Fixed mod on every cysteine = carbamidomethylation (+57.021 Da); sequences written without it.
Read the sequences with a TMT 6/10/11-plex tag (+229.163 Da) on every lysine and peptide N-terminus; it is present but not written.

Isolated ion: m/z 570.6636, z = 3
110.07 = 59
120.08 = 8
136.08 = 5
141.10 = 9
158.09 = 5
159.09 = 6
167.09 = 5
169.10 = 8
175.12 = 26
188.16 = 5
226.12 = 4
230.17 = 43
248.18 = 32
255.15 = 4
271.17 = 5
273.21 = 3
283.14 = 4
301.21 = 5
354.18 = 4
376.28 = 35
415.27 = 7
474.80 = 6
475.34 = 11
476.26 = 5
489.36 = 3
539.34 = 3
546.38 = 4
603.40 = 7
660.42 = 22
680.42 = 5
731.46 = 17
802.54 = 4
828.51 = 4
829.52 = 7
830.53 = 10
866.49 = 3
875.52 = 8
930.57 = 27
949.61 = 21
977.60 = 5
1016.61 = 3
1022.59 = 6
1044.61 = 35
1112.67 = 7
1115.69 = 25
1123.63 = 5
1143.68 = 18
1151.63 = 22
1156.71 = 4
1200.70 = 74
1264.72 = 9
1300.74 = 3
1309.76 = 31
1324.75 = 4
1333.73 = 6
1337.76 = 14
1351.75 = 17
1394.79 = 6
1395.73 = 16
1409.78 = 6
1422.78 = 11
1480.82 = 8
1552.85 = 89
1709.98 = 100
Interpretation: ACGKFEISAIR
Confidence: 90%
Other candidates: -
Chemical formula: C70[13C]8H130N18[15N]2O20S
Precursor error: -0.6 ppm
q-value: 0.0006
Neutral mass: 1708.969 Da
Stretches of unproven order: C2-K4
Fragment assignments: 120.08 (imm. F), 158.09 (y1-NH3), 175.12 (y1), 230.17 (tag ion), 271.17 (y2-NH3), 273.21 (a1), 301.21 (b1), 875.52 (b4), 1022.59 (b5), 1123.63 (a6), 1151.63 (b6), 1264.72 (b7), 1333.73 (b8-H2O), 1351.75 (b8), 1394.79 (a9), 1409.78 (y10), 1422.78 (b9), 1709.98 (p)

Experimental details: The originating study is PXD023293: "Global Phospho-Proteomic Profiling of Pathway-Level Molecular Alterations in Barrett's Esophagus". Sample: Homo sapiens. Experimental condition: material: esophageal biopsy; multiplexed: Barrett's esophagus, paired adjacent normal and non-Barrett's control biopsies. For digestion, trypsin was used. The data come from Q Exactive HF-X. The peak lists were processed by MaxQuant, which moves fragments of known charge to their 1+ m/z.